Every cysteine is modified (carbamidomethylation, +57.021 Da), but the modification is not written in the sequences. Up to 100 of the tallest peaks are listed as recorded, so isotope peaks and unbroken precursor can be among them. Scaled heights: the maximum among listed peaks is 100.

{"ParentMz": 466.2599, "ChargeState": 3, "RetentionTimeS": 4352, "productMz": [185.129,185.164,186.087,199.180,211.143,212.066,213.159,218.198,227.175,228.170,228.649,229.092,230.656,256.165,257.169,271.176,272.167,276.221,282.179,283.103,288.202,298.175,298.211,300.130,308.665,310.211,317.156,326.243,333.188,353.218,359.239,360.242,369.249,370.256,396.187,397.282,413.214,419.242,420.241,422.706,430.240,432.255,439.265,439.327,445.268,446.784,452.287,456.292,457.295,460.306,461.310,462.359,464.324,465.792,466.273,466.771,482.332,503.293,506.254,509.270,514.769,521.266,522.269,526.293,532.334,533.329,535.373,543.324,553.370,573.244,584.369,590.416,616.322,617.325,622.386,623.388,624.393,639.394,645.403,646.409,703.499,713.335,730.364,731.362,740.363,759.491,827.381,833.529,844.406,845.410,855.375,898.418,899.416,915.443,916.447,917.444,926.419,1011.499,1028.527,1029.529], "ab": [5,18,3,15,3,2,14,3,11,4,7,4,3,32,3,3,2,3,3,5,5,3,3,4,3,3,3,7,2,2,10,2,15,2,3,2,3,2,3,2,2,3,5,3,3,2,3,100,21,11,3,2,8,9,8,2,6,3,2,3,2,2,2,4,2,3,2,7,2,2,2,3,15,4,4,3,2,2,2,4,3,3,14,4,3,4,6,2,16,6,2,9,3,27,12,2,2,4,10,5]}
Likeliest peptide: [+43.0058]-LVILANNCPALR, probability 99%
Calculated mass: 1395.7657 Da
Error: -5.6 ppm
Matched intensity: 74%
Source protein: Large ribosomal subunit protein eL30 (RPL30, P62888)
Organism: Homo sapiens
Stretches of unproven order: L1-V2, L11-R12
Peaks accounted for: 288.202: y2 | 359.239: y3 | 456.292: y4 | 228.649: y4^2 | 616.322: y5 | 308.665: y5^2 | 730.364: y6 | 844.406: y7 | 422.706: y7^2 | 915.443: y8 | 1028.527: y9 | 514.769: y9^2 | 256.165: b2 | 369.249: b3 | 482.332: b4 | 553.370: b5 | 271.176: y2-NH3 | 439.265: y4-NH3 | 713.335: y6-NH3 | 827.381: y7-NH3 | 898.418: y8-NH3 | 1011.499: y9-NH3 | 506.254: y9-NH3^2 | 464.324: b4-H2O | 228.170: a2 | 185.129: internal-LA | 185.164: internal-VI-CO | 186.087: internal-AN | 199.180: internal-IL-CO | 213.159: internal-VI | 227.175: internal-IL | 229.092: internal-NN | 282.179: internal-PAL | 298.211: internal-ILA | 300.130: internal-ANN | 326.243: internal-VIL | 397.282: internal-VILA | 413.214: internal-LANN | 257.169: b2 13C | 360.242: y3 13C | 370.256: b3 13C | 457.295: y4 13C | 617.325: y5 13C | 731.362: y6 13C | 845.410: y7 13C | 899.416: y8-NH3 13C | 916.447: y8 13C | 917.444: y8 13C2 | 1029.529: y9 13C

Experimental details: Biological source: Homo sapiens. Digest: trypsin. Fragment ions were generated by HCD.